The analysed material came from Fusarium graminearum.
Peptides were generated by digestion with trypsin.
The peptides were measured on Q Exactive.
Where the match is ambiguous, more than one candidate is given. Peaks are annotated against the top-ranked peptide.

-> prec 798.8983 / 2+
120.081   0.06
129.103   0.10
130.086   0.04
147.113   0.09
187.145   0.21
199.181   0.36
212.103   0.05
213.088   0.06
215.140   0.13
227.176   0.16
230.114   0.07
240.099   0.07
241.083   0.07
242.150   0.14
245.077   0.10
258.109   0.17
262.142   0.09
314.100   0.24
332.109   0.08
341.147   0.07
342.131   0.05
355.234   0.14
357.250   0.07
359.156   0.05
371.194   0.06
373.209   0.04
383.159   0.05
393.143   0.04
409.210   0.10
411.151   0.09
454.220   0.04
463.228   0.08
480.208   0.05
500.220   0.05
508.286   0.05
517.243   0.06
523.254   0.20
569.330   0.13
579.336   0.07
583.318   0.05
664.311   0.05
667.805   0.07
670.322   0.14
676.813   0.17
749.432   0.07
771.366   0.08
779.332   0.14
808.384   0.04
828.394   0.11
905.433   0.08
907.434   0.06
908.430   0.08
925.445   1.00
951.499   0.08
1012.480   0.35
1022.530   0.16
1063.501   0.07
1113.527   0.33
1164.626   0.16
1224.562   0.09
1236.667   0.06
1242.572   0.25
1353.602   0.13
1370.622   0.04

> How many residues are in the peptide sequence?
It has 14 residues.

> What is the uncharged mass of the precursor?
M = (m/z − 1.00728) × 2 = 1595.782 Da.

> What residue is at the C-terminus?
K, that is, lysine.

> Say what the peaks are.
147.11 is y1; 262.14 is y2; 409.21 is y3; 523.25 is y4; 670.32 is y5; 771.37 is y6; 828.39 is y7; 925.45 is y8; 463.23 is y8 2+; 1012.48 is y9; 1113.53 is y10; 1242.57 is y11; 1370.62 is y12; 227.18 is b2; 355.23 is b3; 129.10 is y1-H2O; 130.09 is y1-NH3; 907.43 is y8-H2O; 908.43 is y8-NH3; 454.22 is y8-H2O 2+; 1224.56 is y11-H2O; 1353.60 is y12-NH3; 676.81 is y12-H2O 2+; 199.18 is a2; 230.11 is int(QE-CO); 240.10 is int(QE-H2O); 242.15 is int(LQ); 258.11 is int(QE); 341.15 is int(QET-H2O); 359.16 is int(QET); 371.19 is int(LQE); 517.24 is int(PGTFN); 664.31 is int(PGTFNF); 120.08 is Imm-F

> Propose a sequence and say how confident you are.
LLQETSPGTFNFDK
Confidence in the match: 0.99
Not ruled out: nothing close

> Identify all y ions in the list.
y1, y2, y3, y4, y5, y6, y7, y8, y9, y10, y11 and y12.

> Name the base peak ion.
m/z 925.445 is due to y8, that is, the last 8 residues (PGTFNFDK), charge 1+.

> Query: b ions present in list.
b2 and b3.

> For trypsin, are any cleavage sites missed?
It has none.